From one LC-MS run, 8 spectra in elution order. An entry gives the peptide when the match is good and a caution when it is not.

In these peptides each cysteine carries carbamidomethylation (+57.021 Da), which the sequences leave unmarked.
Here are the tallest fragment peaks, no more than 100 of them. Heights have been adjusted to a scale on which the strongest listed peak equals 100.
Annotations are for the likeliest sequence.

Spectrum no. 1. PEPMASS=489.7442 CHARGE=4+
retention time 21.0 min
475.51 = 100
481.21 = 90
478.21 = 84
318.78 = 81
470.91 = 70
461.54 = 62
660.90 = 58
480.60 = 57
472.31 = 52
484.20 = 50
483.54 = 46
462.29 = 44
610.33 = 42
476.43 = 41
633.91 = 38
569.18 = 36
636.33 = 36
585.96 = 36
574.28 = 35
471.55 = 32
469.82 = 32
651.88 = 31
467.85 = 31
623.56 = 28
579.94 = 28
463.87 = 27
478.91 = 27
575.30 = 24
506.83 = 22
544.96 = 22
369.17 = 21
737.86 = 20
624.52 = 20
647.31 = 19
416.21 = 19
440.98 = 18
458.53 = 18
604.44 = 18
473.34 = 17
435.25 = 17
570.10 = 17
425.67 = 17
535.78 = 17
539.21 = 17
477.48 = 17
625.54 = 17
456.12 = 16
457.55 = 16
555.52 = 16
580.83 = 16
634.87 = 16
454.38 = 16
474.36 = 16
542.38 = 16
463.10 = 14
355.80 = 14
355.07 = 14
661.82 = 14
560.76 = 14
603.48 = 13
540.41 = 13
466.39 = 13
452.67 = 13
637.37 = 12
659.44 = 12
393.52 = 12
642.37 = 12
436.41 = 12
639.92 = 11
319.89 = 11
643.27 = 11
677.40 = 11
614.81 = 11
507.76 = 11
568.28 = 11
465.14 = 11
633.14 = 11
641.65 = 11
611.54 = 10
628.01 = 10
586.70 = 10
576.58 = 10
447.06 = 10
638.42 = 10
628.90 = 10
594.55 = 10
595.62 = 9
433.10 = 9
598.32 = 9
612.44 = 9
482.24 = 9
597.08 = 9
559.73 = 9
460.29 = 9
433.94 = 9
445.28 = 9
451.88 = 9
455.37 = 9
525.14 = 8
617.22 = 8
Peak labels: {"369.17": "y3+", "539.21": "y5+", "542.38": "y11++", "544.96": "b11++", "574.28": "b5+", "585.96": "y12++", "610.33": "b12++", "636.33": "y6+", "637.37": "y6+ iso1", "660.90": "b13++"}
Rank 1: SLHHVPDSASGMTPGLGHR
Probability: 0.99
Competing matches: nothing close
Modifications: none
Precursor error: +2.3 ppm
Share of listed intensity explained: 13%
Backbone bonds with an ion: 8 of 18
Observed mass: 1954.948 Da
Order not fixed by the main ion series: S1-V5, P6-D7, A9-G11, G15-L16, G17-R19

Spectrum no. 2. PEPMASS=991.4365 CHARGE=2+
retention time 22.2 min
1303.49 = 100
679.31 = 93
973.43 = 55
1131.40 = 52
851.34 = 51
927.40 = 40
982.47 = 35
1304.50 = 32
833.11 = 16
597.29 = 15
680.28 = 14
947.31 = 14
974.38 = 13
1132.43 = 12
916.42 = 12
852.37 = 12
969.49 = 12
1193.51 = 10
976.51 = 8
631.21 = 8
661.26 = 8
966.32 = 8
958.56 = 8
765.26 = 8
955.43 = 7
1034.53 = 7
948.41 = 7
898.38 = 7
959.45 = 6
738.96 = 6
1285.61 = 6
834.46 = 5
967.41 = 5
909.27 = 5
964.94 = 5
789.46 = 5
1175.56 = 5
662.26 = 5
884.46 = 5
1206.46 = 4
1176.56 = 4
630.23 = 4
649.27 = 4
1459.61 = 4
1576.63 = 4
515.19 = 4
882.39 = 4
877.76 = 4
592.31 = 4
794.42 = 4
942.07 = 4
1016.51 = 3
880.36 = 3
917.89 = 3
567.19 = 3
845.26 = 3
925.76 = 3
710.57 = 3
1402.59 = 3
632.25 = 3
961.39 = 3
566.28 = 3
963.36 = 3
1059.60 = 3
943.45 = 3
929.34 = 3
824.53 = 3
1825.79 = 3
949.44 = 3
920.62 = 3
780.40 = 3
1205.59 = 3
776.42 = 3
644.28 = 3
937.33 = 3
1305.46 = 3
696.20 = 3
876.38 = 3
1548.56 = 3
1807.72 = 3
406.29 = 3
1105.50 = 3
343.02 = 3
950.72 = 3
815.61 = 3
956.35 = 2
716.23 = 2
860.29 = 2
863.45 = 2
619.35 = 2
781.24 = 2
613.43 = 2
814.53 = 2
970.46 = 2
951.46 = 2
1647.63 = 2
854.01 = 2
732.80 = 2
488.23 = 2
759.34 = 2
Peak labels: {"406.29": "y4+", "592.31": "y6+", "597.29": "y12++", "661.26": "y7-H2O+", "679.31": "y7+", "680.28": "y7+ iso1", "794.42": "y8+", "833.11": "y17++", "851.34": "y9+", "852.37": "y9+ iso1", "860.29": "b8+", "966.32": "y10+", "967.41": "y10+ iso1", "982.47": "precursor-H2O++", "1016.51": "b9+", "1105.50": "y11-NH3+", "1131.40": "b10+", "1132.43": "b10+ iso1", "1175.56": "y12-H2O+", "1193.51": "y12+", "1303.49": "b12+", "1304.50": "b12+ iso1", "1402.59": "y14-NH3+", "1576.63": "b15+", "1647.63": "y17-NH3+", "1807.72": "b18+"}
Rank 1: MWSTGPEARDGDSSVSSGR
Probability: 0.99
Competing matches: nothing close
Modifications: none
Precursor error: -0.6 ppm
Share of listed intensity explained: 55%
Backbone bonds with an ion: 10 of 18
Observed mass: 1980.858 Da
Order not fixed by the main ion series: M1-W2, S3-E7, S14-V15, S16-G18

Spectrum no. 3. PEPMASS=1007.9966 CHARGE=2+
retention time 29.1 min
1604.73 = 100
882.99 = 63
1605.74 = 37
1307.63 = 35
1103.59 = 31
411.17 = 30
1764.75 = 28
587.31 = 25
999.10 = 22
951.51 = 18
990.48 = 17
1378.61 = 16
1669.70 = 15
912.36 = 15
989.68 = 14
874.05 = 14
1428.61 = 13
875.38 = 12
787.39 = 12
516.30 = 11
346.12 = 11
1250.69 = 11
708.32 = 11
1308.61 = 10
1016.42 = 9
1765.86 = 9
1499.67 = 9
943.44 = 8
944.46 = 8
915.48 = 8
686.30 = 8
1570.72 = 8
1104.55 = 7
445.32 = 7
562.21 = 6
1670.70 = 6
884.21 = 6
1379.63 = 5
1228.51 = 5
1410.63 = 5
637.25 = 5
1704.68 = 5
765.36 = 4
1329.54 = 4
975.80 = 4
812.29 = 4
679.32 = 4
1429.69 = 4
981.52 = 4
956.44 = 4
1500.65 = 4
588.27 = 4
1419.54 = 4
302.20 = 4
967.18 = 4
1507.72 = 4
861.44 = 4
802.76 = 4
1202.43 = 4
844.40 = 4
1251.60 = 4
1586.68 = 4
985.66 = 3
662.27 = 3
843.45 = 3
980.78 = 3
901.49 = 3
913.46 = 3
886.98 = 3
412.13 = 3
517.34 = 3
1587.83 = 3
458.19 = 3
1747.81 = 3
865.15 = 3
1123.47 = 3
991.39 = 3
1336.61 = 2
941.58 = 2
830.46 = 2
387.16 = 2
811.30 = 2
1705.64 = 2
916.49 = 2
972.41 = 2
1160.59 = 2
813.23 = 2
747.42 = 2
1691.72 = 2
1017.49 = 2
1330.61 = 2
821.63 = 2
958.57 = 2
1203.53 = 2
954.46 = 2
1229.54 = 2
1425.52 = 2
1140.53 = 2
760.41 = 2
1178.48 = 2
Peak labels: {"346.12": "y3+", "411.17": "b3+", "412.13": "b3+ iso1", "445.32": "y4+", "458.19": "y9++", "516.30": "y5+", "517.34": "y5+ iso1", "587.31": "y6+", "588.27": "y6+ iso1", "637.25": "b5+", "686.30": "y7+", "708.32": "b6+", "747.42": "b7-H2O+", "765.36": "b7+", "787.39": "y8+", "874.05": "y17-H2O++", "882.99": "y17++", "912.36": "b8+", "913.46": "b8+ iso1", "915.48": "y9+", "916.49": "y9+ iso1", "951.51": "y18++", "999.10": "precursor-H2O++", "1016.42": "y10+", "1017.49": "y10+ iso1", "1103.59": "y11+", "1104.55": "y11+ iso1", "1228.51": "b11+", "1229.54": "b11+ iso1", "1250.69": "y12+", "1251.60": "y12+ iso1", "1307.63": "y13+", "1308.61": "y13+ iso1", "1329.54": "b12+", "1330.61": "b12+ iso1", "1378.61": "y14+", "1379.63": "y14+ iso1", "1410.63": "b13-H2O+", "1428.61": "b13+", "1429.69": "b13+ iso1", "1499.67": "b14+", "1500.65": "b14+ iso1", "1507.72": "y15+", "1570.72": "b15+", "1586.68": "y16-H2O+", "1604.73": "y16+", "1605.74": "y16+ iso1", "1669.70": "b16+", "1670.70": "b16+ iso1", "1747.81": "y17-NH3+", "1764.75": "y17+", "1765.86": "y17+ iso1"}
Rank 1: LHCPEAGFSTQTVAAVGNR
Probability: 0.99
Competing matches: nothing close
Modifications: only the fixed ones
Precursor error: +4.8 ppm
Share of listed intensity explained: 78%
Backbone bonds with an ion: 16 of 18
Observed mass: 2013.979 Da
Order not fixed by the main ion series: G17-R19

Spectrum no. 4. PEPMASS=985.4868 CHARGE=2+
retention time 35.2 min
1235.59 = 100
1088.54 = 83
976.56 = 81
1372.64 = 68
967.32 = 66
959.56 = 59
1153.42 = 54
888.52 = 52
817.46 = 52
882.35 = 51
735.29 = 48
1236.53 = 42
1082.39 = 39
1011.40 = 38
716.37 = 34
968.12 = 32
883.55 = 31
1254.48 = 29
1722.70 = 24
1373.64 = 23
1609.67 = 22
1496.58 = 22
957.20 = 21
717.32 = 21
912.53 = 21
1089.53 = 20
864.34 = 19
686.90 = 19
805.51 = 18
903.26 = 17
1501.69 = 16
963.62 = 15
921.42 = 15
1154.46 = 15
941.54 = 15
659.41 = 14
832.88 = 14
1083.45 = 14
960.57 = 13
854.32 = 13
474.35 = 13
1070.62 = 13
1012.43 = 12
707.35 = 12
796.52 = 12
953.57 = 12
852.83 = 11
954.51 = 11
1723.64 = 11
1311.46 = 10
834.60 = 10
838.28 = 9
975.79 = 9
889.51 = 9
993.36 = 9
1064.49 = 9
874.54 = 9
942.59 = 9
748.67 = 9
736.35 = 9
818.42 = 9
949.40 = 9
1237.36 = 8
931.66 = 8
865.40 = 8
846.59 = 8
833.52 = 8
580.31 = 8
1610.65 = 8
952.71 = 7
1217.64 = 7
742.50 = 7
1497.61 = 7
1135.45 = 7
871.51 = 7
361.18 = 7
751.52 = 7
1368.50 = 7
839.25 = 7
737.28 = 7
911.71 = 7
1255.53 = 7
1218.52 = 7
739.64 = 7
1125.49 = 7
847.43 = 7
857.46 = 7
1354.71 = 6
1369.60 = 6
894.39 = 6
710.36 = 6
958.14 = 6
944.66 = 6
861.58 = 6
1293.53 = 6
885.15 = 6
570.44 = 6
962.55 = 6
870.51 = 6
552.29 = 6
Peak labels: {"361.18": "y3+", "474.35": "y4+", "580.31": "b5-H2O+", "659.41": "y6+", "686.90": "y13++", "707.35": "a6+", "716.37": "y7+", "735.29": "b6+", "736.35": "b6+ iso1", "751.52": "y14++", "805.51": "b15++", "817.46": "y8+", "818.42": "y8+ iso1", "832.88": "y15++", "854.32": "a7+", "864.34": "b7-H2O+", "865.40": "b7-H2O+ iso1", "870.51": "y9-H2O+", "871.51": "y9-NH3+", "874.54": "y16-H2O++", "882.35": "b7+", "888.52": "y9+", "889.51": "y9+ iso1", "941.54": "y10-H2O+", "942.59": "y10-H2O+ iso1", "959.56": "y10+", "960.57": "y10+ iso1", "976.56": "precursor-H2O++", "993.36": "b8-H2O+", "1011.40": "b8+", "1012.43": "b8+ iso1", "1064.49": "b9-H2O+", "1082.39": "b9+", "1083.45": "b9+ iso1", "1088.54": "y11+", "1089.53": "y11+ iso1", "1125.49": "a10+", "1135.45": "b10-H2O+", "1153.42": "b10+", "1154.46": "b10+ iso1", "1217.64": "y12-H2O+", "1235.59": "y12+", "1236.53": "y12+ iso1", "1254.48": "b11+", "1255.53": "b11+ iso1", "1293.53": "b12-H2O+", "1311.46": "b12+", "1354.71": "y13-H2O+", "1368.50": "b13+", "1369.60": "b13+ iso1", "1372.64": "y13+", "1373.64": "y13+ iso1", "1496.58": "b14+", "1497.61": "b14+ iso1", "1501.69": "y14+", "1609.67": "b15+", "1610.65": "b15+ iso1", "1722.70": "b16+", "1723.64": "b16+ iso1"}
Rank 1: FGTYEHFEAATGGQLLTK
Probability: 0.99
Competing matches: nothing close
Modifications: none
Precursor error: +0.5 ppm
Share of listed intensity explained: 73%
Backbone bonds with an ion: 14 of 17
Observed mass: 1968.959 Da
Order not fixed by the main ion series: F1-T3, T17-K18

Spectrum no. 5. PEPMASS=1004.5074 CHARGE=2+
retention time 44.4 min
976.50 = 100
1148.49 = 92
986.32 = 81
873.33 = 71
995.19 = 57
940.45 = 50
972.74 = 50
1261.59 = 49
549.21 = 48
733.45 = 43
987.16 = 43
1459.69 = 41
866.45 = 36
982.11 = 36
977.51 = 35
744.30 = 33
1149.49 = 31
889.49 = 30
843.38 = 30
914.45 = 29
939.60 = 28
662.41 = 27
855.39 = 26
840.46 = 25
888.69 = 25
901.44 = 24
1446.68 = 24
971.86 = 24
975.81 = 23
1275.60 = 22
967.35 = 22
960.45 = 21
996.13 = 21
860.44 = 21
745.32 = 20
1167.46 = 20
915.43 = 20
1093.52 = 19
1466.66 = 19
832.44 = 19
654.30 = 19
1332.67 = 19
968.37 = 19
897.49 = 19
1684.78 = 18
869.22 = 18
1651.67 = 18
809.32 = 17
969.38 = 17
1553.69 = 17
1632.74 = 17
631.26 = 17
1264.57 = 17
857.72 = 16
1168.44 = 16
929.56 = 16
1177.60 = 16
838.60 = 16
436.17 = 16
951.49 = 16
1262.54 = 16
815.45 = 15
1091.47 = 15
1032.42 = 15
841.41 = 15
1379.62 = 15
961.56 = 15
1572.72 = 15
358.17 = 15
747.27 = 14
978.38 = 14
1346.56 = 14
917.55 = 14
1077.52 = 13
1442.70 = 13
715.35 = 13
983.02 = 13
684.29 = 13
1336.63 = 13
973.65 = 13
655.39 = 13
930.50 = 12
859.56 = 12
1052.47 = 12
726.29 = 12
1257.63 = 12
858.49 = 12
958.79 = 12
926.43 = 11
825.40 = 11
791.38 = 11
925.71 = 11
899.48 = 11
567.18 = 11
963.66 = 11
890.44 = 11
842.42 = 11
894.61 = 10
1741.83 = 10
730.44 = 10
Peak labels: {"358.17": "b3-H2O+", "436.17": "y3+", "549.21": "y4+", "631.26": "y12++", "662.41": "y5+", "733.45": "y6+", "747.27": "b7+", "815.45": "y7-NH3+", "832.44": "y7+", "843.38": "b8-NH3+", "860.44": "b8+", "866.45": "y17++", "889.49": "y8+", "890.44": "y8+ iso1", "899.48": "b9-H2O+", "917.55": "b9+", "976.50": "y9+", "977.51": "y9+ iso1", "995.19": "precursor-H2O++", "1032.42": "b10+", "1091.47": "y10+", "1148.49": "y11+", "1149.49": "y11+ iso1", "1257.63": "b13-H2O+", "1261.59": "y12+", "1262.54": "y12+ iso1", "1275.60": "b13+", "1332.67": "y13+", "1346.56": "b14+", "1442.70": "b15-NH3+", "1446.68": "y14+", "1459.69": "b15+", "1572.72": "b16+", "1632.74": "y16+"}
Rank 1: LYVGENALGDSGVAILCEK
Probability: 0.99
Competing matches: nothing close
Modifications: only the fixed ones
Precursor error: +1.0 ppm
Share of listed intensity explained: 42%
Backbone bonds with an ion: 14 of 18
Observed mass: 2007.000 Da
Order not fixed by the main ion series: L1-Y2, G4-E5, C17-K19

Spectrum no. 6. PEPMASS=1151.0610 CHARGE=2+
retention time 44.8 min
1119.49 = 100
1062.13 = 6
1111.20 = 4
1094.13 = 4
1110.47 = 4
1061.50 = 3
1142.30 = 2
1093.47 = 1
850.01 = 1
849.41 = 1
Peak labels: none
Rank 1: DVM(ox)LENFRNLASVGYQLCR
Probability: 0.60
Competing matches: nothing close
Observed mass: 2300.107 Da

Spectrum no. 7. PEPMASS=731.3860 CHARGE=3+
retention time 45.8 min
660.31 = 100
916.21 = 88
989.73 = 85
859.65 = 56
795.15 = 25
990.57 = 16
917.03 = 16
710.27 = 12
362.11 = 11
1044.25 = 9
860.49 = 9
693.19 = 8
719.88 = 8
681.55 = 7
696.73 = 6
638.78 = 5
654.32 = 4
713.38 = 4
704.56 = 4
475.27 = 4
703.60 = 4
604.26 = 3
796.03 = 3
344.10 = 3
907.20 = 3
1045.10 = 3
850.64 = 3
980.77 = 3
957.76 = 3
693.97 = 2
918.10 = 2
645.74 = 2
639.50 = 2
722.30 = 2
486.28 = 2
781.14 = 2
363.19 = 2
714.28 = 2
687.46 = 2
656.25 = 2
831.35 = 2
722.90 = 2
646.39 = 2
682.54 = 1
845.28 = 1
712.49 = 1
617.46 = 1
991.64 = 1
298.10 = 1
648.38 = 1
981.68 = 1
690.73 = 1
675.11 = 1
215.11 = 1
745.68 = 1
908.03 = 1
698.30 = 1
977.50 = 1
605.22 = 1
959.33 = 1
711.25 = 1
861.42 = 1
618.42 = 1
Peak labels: {"344.10": "b3-H2O+", "362.11": "b3+", "363.19": "b3+ iso1", "475.27": "b4+", "604.26": "b5+", "605.22": "b5+ iso1", "645.74": "y11++", "660.31": "y17+++", "681.55": "y12++", "693.19": "y18+++", "795.15": "y14++", "850.64": "y15-H2O++", "859.65": "y15++", "916.21": "y16++", "989.73": "y17++"}
Rank 1: DVM(ox)LENLALLTSLDVHHQK
Probability: 0.90
Competing matches: nothing close
Modifications: oxidation on M3
Precursor error: +2.5 ppm
Share of listed intensity explained: 72%
Backbone bonds with an ion: 7 of 18
Observed mass: 2191.136 Da
Order not fixed by the main ion series: N6-L7, L9-K19

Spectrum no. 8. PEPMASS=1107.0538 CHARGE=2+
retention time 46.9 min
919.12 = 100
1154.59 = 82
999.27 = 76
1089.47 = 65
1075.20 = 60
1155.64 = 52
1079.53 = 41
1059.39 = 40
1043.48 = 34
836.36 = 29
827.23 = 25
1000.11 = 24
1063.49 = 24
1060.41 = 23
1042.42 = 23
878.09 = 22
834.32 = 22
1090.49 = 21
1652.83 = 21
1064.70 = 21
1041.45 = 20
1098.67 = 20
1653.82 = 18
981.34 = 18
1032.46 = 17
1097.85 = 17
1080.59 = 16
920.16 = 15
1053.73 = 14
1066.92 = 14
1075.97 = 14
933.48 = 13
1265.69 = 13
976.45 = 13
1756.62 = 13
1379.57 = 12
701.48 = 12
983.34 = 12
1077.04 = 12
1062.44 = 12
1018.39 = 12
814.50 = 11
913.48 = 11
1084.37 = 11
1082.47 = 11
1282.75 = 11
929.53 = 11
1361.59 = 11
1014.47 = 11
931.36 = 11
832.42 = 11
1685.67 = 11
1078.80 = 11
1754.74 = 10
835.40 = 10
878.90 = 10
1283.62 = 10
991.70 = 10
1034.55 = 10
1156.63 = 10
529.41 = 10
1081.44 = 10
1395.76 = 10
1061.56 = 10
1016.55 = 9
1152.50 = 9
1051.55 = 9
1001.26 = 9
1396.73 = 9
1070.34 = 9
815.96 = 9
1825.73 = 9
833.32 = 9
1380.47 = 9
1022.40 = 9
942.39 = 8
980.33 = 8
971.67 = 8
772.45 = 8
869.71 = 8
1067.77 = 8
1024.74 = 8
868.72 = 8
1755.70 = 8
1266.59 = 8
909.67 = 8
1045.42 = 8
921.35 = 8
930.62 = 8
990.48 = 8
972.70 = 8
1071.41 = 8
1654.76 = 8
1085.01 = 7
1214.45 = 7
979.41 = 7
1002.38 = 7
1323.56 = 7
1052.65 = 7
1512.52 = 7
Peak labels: {"529.41": "y9++", "701.48": "y6+", "814.50": "y7+", "919.12": "y16++", "929.53": "y8+", "930.62": "y8+ iso1", "931.36": "b8+", "999.27": "y17++", "1041.45": "b9-H2O+", "1042.42": "b9-NH3+", "1059.39": "b9+", "1060.41": "b9+ iso1", "1063.49": "y18++", "1097.85": "precursor-H2O++", "1154.59": "y10+", "1155.64": "y10+ iso1", "1265.69": "y11-NH3+", "1266.59": "y11-NH3+ iso1", "1282.75": "y11+", "1283.62": "y11+ iso1", "1395.76": "y12+", "1396.73": "y12+ iso1", "1512.52": "b13+", "1652.83": "y14+", "1653.82": "y14+ iso1", "1825.73": "b16+"}
Rank 1: SECPSPCLQPQDLSLLQIK
Probability: 0.99
Competing matches: nothing close
Modifications: only the fixed ones
Precursor error: +2.8 ppm
Share of listed intensity explained: 39%
Backbone bonds with an ion: 12 of 18
Observed mass: 2212.093 Da
Order not fixed by the main ion series: P4-S5, P6-C7, S14-L16, Q17-K19

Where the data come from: Recorded for this sample: run type: standard; material: synthetic tryptic peptide pool. Run on Orbitrap Fusion ETD, fragmented with CID. Fragments were measured at unit resolution, so match them within 0.5 m/z. Sample: chemically synthesised peptides.